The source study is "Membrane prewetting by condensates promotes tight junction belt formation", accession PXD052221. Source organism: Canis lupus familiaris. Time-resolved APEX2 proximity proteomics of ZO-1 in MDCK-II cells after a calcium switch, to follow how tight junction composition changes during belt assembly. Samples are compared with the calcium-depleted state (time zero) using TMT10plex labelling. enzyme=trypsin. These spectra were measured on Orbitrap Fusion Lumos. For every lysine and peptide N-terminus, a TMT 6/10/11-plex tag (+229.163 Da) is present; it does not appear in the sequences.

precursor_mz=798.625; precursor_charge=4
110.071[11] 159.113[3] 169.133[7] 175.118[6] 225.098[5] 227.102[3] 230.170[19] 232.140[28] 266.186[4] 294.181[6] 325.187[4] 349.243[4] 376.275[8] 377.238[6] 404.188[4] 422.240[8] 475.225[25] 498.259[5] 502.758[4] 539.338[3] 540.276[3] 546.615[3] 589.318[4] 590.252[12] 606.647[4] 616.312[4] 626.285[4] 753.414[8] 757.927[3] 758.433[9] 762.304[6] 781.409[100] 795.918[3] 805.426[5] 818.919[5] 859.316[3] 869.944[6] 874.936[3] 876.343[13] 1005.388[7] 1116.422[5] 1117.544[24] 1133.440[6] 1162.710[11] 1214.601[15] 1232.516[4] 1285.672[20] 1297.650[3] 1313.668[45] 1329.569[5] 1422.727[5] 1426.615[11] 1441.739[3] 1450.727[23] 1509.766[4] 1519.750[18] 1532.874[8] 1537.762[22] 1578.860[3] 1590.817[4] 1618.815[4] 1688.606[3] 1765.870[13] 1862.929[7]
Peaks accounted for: 110.071 (imm(H)), 175.118 (y1), 225.098 (internal-HS), 227.102 (internal-EP), 230.170 (whole tag), 232.140 (y2), 294.181 (internal-PPV), 325.187 (internal-PVQ), 349.243 (a1), 377.238 (b1), 404.188 (y4), 422.240 (internal-PPVQ), 475.225 (y5), 589.318 (b3), 590.252 (y6), 762.304 (y8), 818.919 (b12 2+), 859.316 (y9-NH3), 876.343 (y9), 1005.388 (y10), 1116.422 (y11-NH3), 1117.544 (b7), 1133.440 (y11), 1214.601 (b8), 1232.516 (y12), 1285.672 (a9), 1313.668 (b9), 1329.569 (y13), 1422.727 (a10), 1426.615 (y14), 1450.727 (b10), 1509.766 (a11), 1519.750 (b11-H2O), 1537.762 (b11), 1618.815 (b12-H2O), 1765.870 (b13), 1862.929 (b14)
Peptide: FPDREENPVHSVEPPVQENGDDAGDGR (prob. 0.99)
Modifications: only the fixed ones; Formula: C131[13C]4H204N39[15N]O50; Theoretical neutral mass: 3190.4755 Da; Share of listed intensity explained: 65%; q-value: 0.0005; Taxon: Canis lupus; Precursor neutral mass: 3190.471 Da; Residues the ladder does not order: P2-D3, R4-N7, G20-D21, G24-D25